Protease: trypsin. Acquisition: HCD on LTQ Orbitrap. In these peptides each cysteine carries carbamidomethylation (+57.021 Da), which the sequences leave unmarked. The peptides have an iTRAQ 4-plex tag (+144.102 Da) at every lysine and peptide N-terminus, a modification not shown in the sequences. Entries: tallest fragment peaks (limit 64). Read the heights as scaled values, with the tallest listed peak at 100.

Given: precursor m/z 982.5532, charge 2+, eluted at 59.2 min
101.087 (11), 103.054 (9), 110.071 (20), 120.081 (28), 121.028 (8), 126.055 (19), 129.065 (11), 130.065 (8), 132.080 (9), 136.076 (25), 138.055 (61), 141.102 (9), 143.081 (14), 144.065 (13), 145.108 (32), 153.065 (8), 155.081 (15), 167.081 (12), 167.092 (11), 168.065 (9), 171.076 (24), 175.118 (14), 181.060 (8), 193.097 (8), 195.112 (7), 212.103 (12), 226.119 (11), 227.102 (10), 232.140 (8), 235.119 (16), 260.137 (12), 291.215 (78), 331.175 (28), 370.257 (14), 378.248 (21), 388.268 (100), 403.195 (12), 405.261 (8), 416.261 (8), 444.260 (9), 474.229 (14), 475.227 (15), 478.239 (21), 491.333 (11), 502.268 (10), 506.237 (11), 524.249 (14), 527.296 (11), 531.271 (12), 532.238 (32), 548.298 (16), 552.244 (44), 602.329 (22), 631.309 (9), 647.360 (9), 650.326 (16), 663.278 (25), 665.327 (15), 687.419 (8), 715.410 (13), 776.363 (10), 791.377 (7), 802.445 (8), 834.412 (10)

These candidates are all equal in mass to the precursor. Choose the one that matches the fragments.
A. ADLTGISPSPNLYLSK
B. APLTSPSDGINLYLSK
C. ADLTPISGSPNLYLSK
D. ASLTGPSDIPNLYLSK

Choice A, ADLTGISPSPNLYLSK.

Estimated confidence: 0.98
Assigned peaks: 136.08: imm Y; 145.11: tag ion; 291.22: y_1; 331.18: b_2; 378.25: y_2; 416.26: a_3; 444.26: b_3; 491.33: y_3; 527.30: b_4-H2O; 602.33: b_5; 687.42: a_6; 715.41: b_6; 802.45: b_7